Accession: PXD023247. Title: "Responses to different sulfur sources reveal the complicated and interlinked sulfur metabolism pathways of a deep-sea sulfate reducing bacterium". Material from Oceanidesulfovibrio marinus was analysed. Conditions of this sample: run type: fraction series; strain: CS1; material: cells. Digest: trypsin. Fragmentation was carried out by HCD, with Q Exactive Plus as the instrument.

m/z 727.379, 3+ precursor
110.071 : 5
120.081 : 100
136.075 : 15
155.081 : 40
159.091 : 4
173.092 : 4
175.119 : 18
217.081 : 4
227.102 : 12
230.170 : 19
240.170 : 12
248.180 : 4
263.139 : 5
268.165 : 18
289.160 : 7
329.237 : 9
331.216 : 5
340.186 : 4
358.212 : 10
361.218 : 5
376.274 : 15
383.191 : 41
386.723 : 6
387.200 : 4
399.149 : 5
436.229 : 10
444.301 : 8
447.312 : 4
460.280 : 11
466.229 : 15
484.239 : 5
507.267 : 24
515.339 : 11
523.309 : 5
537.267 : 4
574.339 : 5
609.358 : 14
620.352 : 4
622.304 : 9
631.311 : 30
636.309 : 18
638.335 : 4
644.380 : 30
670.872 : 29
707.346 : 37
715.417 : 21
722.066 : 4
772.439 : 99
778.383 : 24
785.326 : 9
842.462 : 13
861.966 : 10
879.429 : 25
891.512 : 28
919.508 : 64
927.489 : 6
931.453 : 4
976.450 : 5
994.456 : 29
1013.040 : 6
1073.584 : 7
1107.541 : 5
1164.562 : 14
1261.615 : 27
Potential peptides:
1. [TMT6plex]-TLAEAGFPGLDTAAEAFNR: 0.99
PTMs: a TMT 6/10/11-plex tag on the N-terminus; Monoisotopic mass: 2179.1112 Da; Matched intensity: 75%; Bond coverage: 18 of 18; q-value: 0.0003; Neutral mass: 2179.115 Da; Peptide ends: one end was not made by the enzyme; Stretches of unproven order: none
Interpreted peaks:
* 120.081 = Imm-F
* 155.081 = int. PG
* 173.092 = int. TA
* 175.119 = y1
* 217.081 = int. DT
* 230.170 = whole tag
* 268.165 = int. PGL
* 289.160 = y2
* 331.216 = b1
* 383.191 = int. PGLD
* 436.229 = y3
* 444.301 = b2
* 484.239 = int. PGLDT
* 507.267 = y4
* 515.339 = b3
* 622.304 = y12-H2O^2
* 631.311 = y12^2
* 636.309 = y5
* 644.380 = b4
* 707.346 = y6
* 715.417 = b5
* 772.439 = b6
* 778.383 = y7
* 879.429 = y8
* 891.512 = a7
* 919.508 = b7
* 976.450 = y9-H2O
* 994.456 = y9
* 1073.584 = b9
* 1107.541 = y10
* 1164.562 = y11
* 1261.615 = y12